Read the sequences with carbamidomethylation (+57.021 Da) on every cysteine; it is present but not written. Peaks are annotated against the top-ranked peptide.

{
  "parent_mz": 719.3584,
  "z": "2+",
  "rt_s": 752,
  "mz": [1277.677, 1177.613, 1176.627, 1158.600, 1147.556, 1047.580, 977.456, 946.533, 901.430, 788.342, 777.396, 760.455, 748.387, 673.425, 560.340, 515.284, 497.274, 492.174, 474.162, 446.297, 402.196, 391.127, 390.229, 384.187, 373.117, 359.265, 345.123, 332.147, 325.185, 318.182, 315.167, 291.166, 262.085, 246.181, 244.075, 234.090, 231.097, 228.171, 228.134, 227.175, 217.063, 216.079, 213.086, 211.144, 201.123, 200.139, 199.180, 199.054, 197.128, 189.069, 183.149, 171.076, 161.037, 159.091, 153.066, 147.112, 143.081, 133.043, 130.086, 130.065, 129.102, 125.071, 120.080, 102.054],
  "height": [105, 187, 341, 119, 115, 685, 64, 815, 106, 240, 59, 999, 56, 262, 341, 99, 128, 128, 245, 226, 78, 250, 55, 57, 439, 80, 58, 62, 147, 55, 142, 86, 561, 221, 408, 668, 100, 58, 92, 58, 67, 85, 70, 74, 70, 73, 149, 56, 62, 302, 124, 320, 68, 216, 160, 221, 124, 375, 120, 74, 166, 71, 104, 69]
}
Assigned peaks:
760.46 y7
946.53 y8
1047.58 y9
234.09 a2
262.09 b2
373.12 b3-H2O
244.08 b2-H2O
133.04 a1
1176.63 y10
560.34 y5
673.43 y6
391.13 b3
474.16 b4-H2O
446.30 y4
147.11 y1
246.18 y2
159.09 W immonium
129.10 y1-H2O
315.17 int SLN
492.17 b4
130.09 y1-NH3
1277.68 y11
231.10 int TE
515.28 y9-H2O^2
228.13 int LN
359.27 y3
402.20 int SLNS
200.14 int LN-CO
201.12 int SL
213.09 int TE-H2O
102.05 E immonium
332.15 int TET
228.17 y2-H2O
Putative IDs: {"CTETWSLNSLVK": "99%"}
PTMs: only the fixed ones
Precursor error: +3.7 ppm
Share of listed intensity explained: 72%
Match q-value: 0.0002
Neutral mass: 1436.702 Da

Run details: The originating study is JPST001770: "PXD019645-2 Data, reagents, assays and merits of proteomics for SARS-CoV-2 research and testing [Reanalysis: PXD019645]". Peptides were produced with trypsin as the protease. Run on Orbitrap Fusion Lumos.